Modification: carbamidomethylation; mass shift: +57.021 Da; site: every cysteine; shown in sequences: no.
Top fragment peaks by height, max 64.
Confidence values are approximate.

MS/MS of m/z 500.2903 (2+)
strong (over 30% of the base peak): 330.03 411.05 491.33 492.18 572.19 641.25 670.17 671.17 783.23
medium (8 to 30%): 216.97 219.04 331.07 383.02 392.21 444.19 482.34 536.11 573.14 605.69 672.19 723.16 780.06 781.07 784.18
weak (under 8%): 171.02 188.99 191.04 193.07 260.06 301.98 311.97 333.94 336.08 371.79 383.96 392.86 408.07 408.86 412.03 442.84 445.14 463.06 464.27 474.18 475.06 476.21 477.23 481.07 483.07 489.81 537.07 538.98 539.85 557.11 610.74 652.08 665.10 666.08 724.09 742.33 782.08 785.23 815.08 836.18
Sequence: TDIPILAEK
How sure: 55%
Observed mass: 998.566 Da
Marked peaks:
m/z 188.99: a2
m/z 216.97: b2
m/z 301.98: a3
m/z 311.97: b3-H2O
m/z 330.03: b3
m/z 383.02: y7-H2O(2+)
m/z 392.21: y7(2+)
m/z 491.33: precursor-H2O(2+)
m/z 670.17: y6
m/z 671.17: y6 13C
m/z 783.23: y7
m/z 784.18: y7 13C

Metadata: Digestion was done with trypsin. Fragmentation: CID. Fragment tolerance: 0.5 m/z.